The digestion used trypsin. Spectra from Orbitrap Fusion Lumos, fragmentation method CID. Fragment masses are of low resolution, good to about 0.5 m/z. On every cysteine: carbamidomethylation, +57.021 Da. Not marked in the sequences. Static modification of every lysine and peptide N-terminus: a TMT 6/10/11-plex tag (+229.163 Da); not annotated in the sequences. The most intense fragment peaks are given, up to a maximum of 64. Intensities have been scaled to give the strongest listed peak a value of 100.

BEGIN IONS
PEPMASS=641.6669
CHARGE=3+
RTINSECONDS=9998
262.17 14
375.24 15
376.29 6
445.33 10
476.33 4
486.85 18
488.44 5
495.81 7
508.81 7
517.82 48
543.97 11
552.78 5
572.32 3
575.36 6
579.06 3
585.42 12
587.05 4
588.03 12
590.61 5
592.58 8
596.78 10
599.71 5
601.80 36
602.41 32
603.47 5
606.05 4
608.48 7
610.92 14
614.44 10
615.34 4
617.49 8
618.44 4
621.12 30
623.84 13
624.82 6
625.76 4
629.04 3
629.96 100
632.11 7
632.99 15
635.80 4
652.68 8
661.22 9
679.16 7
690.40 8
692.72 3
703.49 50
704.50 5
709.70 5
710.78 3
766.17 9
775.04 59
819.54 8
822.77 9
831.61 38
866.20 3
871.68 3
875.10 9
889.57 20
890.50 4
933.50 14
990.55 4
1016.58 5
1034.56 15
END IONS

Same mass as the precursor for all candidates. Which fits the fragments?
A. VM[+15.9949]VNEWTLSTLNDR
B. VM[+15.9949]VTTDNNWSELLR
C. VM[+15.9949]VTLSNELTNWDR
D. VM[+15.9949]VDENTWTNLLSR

VM[+15.9949]VDENTWTNLLSR, choice D.

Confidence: 0.99
Identified fragments:
| m/z | ion |
|---|---|
| 775.04 | b(11)^2 |
| 703.49 | y(6) |
| 517.82 | b(7)^2 |
| 831.61 | b(12)^2 |
| 601.80 | b(8)-H2O^2 |
| 602.41 | y(5) |
| 889.57 | y(7) |
| 486.85 | y(8)-H2O^2 |
| 1034.56 | b(7) |
| 375.24 | y(3) |
| 262.17 | y(2) |
| 610.92 | b(8)^2 |
| 933.50 | b(6) |
| 585.42 | y(5)-NH3 |
| 543.97 | y(9)-H2O^2 |
| 445.33 | y(7)^2 |
| 661.22 | b(9)^2 |
| 766.17 | b(11)-H2O^2 |
| 875.10 | b(13)^2 |
| 819.54 | b(5) |
| 617.49 | y(10)^2 |
| 690.40 | b(4) |
| 508.81 | b(7)-H2O^2 |
| 495.81 | y(8)^2 |
| 575.36 | b(3) |
| 552.78 | y(9)^2 |
| 488.44 | y(4) |
| 603.47 | y(5) 13C |
| 704.50 | y(6) 13C |
| 1016.58 | b(7)-H2O |
| 990.55 | y(8) |
| 890.50 | y(7) 13C |
| 476.33 | b(2) |